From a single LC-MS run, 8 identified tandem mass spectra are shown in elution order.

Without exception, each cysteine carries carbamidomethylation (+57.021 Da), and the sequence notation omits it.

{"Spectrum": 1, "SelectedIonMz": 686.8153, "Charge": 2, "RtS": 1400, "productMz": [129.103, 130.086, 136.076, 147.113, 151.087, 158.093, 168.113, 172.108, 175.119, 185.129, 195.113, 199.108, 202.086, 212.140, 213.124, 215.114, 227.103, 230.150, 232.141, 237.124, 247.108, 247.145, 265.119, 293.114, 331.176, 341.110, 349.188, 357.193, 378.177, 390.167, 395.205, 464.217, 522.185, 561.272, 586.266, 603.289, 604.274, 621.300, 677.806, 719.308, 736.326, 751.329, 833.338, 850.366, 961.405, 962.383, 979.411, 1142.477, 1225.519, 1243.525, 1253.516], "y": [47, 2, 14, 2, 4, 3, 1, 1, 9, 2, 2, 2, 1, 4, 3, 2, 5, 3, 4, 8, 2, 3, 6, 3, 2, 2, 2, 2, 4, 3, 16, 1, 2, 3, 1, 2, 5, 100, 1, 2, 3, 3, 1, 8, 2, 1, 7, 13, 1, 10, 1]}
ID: KTYENDPEYGR as its M+1 isotope [0.99]
Monoisotopic mass: 1370.6103 Da
Identified fragments:
Y immonium: 136.076
y1-NH3: 158.093
y1: 175.119
PE-CO internal: 199.108
b2-H2O: 212.140
b2-NH3: 213.124
y2-NH3: 215.114
PE internal: 227.103
b2: 230.150
y2: 232.141
TY-CO internal: 237.124
TY-H2O internal: 247.108
TY internal: 265.119
YE internal: 293.114
y3-NH3: 378.177
PEY internal: 390.167
y3: 395.205
YEND internal: 522.185
y5-H2O: 603.289
y5-NH3: 604.274
y5: 621.300
precursor-NH3²⁺: 677.806
y6-NH3: 719.308
y6: 736.326
b6: 751.329
y7-NH3: 833.338
y7: 850.366
y8-H2O: 961.405
y8-NH3: 962.383
y8: 979.411
y9: 1142.477
y10-H2O: 1225.519
y10: 1243.525

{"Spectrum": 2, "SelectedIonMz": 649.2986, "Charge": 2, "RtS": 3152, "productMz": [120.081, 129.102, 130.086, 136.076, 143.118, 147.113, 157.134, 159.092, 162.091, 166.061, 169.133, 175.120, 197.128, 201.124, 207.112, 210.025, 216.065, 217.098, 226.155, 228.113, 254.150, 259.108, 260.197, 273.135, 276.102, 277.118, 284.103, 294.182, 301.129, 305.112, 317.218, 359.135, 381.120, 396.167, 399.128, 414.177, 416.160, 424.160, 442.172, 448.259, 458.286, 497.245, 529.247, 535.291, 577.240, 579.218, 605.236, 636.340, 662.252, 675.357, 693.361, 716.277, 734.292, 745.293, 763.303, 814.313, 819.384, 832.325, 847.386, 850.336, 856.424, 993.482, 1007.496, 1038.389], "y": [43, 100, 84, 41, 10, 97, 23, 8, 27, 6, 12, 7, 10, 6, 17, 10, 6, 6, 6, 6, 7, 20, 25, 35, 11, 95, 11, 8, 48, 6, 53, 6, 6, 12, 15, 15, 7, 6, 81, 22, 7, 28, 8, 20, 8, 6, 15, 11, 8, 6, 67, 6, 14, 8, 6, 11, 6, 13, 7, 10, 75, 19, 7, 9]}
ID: [+26.0157]-DYHYGTSMGLK [0.85]
Monoisotopic mass: 1296.5809 Da
Mass error: +1.4 ppm
Identified fragments:
y1-H2O: 129.102
y1-NH3: 130.086
Y immonium: 136.076
y1: 147.113
y2: 260.197
YH-CO internal: 273.135
SMG internal: 276.102
a2: 277.118
YH internal: 301.129
b2: 305.112
y3: 317.218
a3: 414.177
b3-H2O: 424.160
b3: 442.172
y4: 448.259
y9²⁺: 497.245
y5: 535.291
a4: 577.240
b4: 605.236
y6: 636.340
b5: 662.252
y7: 693.361
b6-H2O: 745.293
b6: 763.303
b7-H2O: 832.325
b7: 850.336
y8: 856.424
y9: 993.482
b9: 1038.389

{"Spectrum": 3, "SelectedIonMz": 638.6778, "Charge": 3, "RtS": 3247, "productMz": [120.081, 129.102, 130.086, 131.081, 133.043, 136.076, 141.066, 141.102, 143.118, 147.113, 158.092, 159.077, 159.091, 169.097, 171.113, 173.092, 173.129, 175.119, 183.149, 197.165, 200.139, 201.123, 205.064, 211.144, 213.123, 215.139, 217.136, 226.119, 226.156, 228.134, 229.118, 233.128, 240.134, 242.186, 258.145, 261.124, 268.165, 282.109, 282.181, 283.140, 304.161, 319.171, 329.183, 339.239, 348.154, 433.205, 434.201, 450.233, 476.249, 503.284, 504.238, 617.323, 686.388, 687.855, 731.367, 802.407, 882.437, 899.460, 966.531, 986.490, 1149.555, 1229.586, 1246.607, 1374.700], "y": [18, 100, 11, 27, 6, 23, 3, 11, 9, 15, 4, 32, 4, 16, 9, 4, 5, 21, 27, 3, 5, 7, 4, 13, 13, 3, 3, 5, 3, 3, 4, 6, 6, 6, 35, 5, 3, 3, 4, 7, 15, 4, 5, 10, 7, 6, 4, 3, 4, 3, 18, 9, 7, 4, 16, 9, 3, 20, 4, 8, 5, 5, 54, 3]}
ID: SAVAPIKPYSPANLAEER as its M+1 isotope [0.99]
Monoisotopic mass: 1912.0054 Da
Identified fragments:
a2: 131.081
Y immonium: 136.076
b2-H2O: 141.066
AP-CO internal: 141.102
AV-CO internal: 143.118
y1-NH3: 158.092
b2: 159.077
AP internal: 169.097
AV internal: 171.113
y1: 175.119
PI-CO internal: 183.149
NL-CO internal: 200.139
PI internal: 211.144
KP internal: 226.156
NL internal: 228.134
PY-CO internal: 233.128
b3-H2O: 240.134
IK internal: 242.186
b3: 258.145
PY internal: 261.124
VAP internal: 268.165
API internal: 282.181
PAN internal: 283.140
y2: 304.161
b4: 329.183
PIK internal: 339.239
PYS internal: 348.154
y3: 433.205
y8²⁺: 450.233
KPYS internal: 476.249
y4: 504.238
y5: 617.323
PIKPYS internal: 686.388
y12²⁺: 687.855
y6: 731.367
y7: 802.407
y8-NH3: 882.437
y8: 899.460
y9: 986.490
y10: 1149.555
y11-NH3: 1229.586
y11: 1246.607
y12: 1374.700

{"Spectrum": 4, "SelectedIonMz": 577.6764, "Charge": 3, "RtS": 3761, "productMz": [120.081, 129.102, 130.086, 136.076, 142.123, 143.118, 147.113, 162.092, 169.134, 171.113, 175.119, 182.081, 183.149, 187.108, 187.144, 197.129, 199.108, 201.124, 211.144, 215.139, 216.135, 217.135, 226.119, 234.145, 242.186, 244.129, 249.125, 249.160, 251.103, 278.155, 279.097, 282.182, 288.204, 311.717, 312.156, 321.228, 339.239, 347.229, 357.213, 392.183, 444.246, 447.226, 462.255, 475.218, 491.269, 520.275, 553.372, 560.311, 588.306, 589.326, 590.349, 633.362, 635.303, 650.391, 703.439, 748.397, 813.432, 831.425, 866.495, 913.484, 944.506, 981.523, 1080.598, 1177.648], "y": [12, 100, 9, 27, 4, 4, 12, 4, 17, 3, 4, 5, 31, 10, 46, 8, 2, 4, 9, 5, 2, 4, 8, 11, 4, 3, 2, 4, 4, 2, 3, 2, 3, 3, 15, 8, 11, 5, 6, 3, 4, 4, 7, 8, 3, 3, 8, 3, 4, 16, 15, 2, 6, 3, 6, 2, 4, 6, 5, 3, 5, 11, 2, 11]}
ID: TIKPIPVDYIKDISK as its M+1 isotope [0.99]
Monoisotopic mass: 1729.0026 Da
Identified fragments:
y1-H2O: 129.102
y1-NH3: 130.086
Y immonium: 136.076
y1: 147.113
a2: 187.144
b2-H2O: 197.129
b2: 215.139
y2-H2O: 216.135
y2: 234.145
PVD internal: 312.156
IKP internal: 339.239
y3: 347.229
IKD internal: 357.213
DYI internal: 392.183
y4-H2O: 444.246
y4: 462.255
PVDY internal: 475.218
y8²⁺: 491.269
DYIK internal: 520.275
b5: 553.372
PVDYI internal: 588.306
y10²⁺: 589.326
y5: 590.349
y6: 703.439
y7: 866.495
y8: 981.523
y9: 1080.598
y10: 1177.648

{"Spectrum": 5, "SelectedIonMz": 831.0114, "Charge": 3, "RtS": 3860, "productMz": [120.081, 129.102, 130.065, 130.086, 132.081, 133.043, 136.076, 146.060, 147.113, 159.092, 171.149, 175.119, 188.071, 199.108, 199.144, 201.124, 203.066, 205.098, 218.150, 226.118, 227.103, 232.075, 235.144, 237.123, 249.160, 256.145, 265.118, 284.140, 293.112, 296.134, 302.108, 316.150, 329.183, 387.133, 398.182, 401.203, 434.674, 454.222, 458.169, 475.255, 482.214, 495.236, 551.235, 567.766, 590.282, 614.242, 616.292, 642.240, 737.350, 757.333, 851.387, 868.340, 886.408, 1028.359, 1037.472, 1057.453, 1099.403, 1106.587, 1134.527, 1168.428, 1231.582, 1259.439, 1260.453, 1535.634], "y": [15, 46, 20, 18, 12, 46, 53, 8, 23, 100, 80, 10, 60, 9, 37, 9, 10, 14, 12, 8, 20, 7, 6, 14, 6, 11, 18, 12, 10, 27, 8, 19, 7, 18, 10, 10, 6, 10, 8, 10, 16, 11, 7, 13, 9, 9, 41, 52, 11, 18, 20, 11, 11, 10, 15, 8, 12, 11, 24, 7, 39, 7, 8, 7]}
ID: TGHWCPECACPPWNFDEQAK as its M+1 isotope [0.99]
Monoisotopic mass: 2488.9987 Da
Identified fragments:
F immonium: 120.081
y1-H2O: 129.102
y1-NH3: 130.086
C(cam) immonium: 133.043
y1: 147.113
W immonium: 159.092
PE-CO internal: 199.108
y2-NH3: 201.124
y2: 218.150
PE internal: 227.103
CA internal: 232.075
PW-CO internal: 256.145
PW internal: 284.140
b3: 296.134
y3-NH3: 329.183
CPE internal: 387.133
PWN internal: 398.182
b7²⁺: 434.674
a4: 454.222
PECA internal: 458.169
y4: 475.255
b4: 482.214
PPWN internal: 495.236
y9²⁺: 567.766
y5: 590.282
y10²⁺: 616.292
b5: 642.240
y6: 737.350
PPWNFD internal: 757.333
y7: 851.387
b7: 868.340
b8: 1028.359
y8: 1037.472
b9: 1099.403
y9: 1134.527
y10: 1231.582
b10: 1259.439
b10 isotope: 1260.453

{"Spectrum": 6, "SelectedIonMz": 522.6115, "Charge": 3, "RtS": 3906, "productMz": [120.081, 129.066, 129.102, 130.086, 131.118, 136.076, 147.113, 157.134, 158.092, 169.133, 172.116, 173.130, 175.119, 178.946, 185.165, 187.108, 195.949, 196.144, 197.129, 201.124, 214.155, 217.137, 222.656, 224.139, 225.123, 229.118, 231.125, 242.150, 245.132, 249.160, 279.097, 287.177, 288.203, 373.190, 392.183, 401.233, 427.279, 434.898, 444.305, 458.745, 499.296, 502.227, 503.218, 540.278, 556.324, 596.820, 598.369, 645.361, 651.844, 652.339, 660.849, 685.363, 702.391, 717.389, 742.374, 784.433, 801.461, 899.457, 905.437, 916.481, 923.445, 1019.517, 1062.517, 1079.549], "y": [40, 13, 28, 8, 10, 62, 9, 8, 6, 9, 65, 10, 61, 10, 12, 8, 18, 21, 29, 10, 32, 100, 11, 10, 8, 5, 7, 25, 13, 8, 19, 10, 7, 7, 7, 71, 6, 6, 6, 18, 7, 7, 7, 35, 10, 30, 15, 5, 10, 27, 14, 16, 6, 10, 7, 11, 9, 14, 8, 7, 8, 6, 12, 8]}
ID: MLQIYDVEELRR as its M+1 isotope [0.99]
Monoisotopic mass: 1563.8079 Da
Identified fragments:
Y immonium: 136.076
y1-NH3: 158.092
y1: 175.119
VE-CO internal: 201.124
LQ-CO internal: 214.155
a2: 217.137
y3²⁺: 222.656
VE internal: 229.118
LQ internal: 242.150
b2: 245.132
YD internal: 279.097
y4²⁺: 287.177
b3: 373.190
IYD internal: 392.183
y6²⁺: 401.233
y3-NH3: 427.279
y3: 444.305
y7²⁺: 458.745
y8²⁺: 540.278
y4-NH3: 556.324
y9²⁺: 596.820
y10-H2O²⁺: 651.844
y10-NH3²⁺: 652.339
y10²⁺: 660.849
y5-NH3: 685.363
y5: 702.391
y11²⁺: 717.389
y6-NH3: 784.433
y6: 801.461
y7-NH3: 899.457
y7: 916.481
y8-NH3: 1062.517
y8: 1079.549

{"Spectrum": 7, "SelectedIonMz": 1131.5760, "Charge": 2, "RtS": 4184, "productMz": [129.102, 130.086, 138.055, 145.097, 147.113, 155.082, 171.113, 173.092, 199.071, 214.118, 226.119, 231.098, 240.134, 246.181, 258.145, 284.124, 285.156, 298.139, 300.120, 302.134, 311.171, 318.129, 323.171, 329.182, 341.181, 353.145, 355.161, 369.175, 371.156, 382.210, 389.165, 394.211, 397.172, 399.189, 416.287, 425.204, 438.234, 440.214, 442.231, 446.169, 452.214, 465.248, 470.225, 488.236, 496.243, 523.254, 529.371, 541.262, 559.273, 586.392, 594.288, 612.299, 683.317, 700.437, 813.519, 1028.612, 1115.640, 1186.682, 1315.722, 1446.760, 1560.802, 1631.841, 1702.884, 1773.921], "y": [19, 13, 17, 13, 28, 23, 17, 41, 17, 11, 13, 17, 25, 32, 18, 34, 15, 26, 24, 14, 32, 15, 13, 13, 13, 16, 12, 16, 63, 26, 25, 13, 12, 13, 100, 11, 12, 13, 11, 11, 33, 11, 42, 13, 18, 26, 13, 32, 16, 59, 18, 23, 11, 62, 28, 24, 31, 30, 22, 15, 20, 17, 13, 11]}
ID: ATESVAAANMEASSQINGIGLVK as its M+1 isotope [0.99]
Monoisotopic mass: 2260.1369 Da
Identified fragments:
y1-H2O: 129.102
y1-NH3: 130.086
a2: 145.097
y1: 147.113
b2-H2O: 155.082
VA internal: 171.113
b2: 173.092
AAA internal: 214.118
TE internal: 231.098
SVA-H2O internal: 240.134
y2: 246.181
SVA internal: 258.145
b3-H2O: 284.124
ING internal: 285.156
TES-H2O internal: 300.120
b3: 302.134
SQI-H2O internal: 311.171
TES internal: 318.129
SQI internal: 329.182
b4-H2O: 371.156
b4: 389.165
y4: 416.287
ANME internal: 446.169
b5-H2O: 470.225
b5: 488.236
y5: 529.371
b6-H2O: 541.262
b6: 559.273
y6: 586.392
b7-H2O: 612.299
y7: 700.437
y8: 813.519
y10: 1028.612
y11: 1115.640
y12: 1186.682
y13: 1315.722
y14: 1446.760
y15: 1560.802
y16: 1631.841
y17: 1702.884
y18: 1773.921

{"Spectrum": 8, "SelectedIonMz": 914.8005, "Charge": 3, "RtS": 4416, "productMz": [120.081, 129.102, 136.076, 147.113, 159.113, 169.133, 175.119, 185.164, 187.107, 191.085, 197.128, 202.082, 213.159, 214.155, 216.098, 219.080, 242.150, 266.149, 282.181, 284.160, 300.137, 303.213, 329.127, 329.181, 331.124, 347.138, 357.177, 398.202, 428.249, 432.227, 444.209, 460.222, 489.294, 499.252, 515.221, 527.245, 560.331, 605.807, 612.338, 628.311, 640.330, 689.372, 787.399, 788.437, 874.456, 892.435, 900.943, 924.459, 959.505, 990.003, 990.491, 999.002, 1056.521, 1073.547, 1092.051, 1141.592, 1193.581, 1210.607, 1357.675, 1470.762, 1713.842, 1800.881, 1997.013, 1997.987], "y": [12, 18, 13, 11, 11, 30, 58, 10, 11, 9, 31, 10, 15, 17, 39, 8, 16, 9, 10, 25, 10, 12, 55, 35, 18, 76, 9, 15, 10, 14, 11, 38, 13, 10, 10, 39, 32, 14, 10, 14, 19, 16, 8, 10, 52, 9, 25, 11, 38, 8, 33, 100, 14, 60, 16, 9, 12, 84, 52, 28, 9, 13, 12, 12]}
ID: MSQLVSVPVSNELFHNGNVEAWKR as its M+1 isotope [0.99]
Monoisotopic mass: 2740.3755 Da
Identified fragments:
F immonium: 120.081
VS-CO internal: 159.113
VP-CO internal: 169.133
y1: 175.119
LV-CO internal: 185.164
VS internal: 187.107
a2: 191.085
VP internal: 197.128
SN internal: 202.082
LV internal: 213.159
QL-CO internal: 214.155
SQ internal: 216.098
b2: 219.080
QL internal: 242.150
SVP-H2O internal: 266.149
SVP internal: 284.160
y2: 303.213
b3-H2O: 329.127
SQL internal: 329.181
SNE internal: 331.124
b3: 347.138
NEL internal: 357.177
PVSN internal: 398.202
SQLV internal: 428.249
a4: 432.227
SNEL internal: 444.209
b4: 460.222
y3: 489.294
PVSNE internal: 527.245
y4: 560.331
y10²⁺: 605.807
b6-H2O: 628.311
PVSNEL internal: 640.330
y5: 689.372
y6: 788.437
y15-NH3²⁺: 892.435
y15²⁺: 900.943
y8: 959.505
y17-H2O²⁺: 990.003
y17-NH3²⁺: 990.491
y17²⁺: 999.002
y9-NH3: 1056.521
y9: 1073.547
y19²⁺: 1092.051
y20²⁺: 1141.592
y10-NH3: 1193.581
y10: 1210.607
y11: 1357.675
y12: 1470.762
y14: 1713.842
y15: 1800.881
y17: 1997.013

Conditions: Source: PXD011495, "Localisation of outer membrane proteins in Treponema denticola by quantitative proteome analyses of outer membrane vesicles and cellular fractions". Sample: Treponema denticola ATCC 35405. The sample: strain: ATCC 35405. The sample was digested using trypsin. Measurements were performed with Q Exactive as the instrument.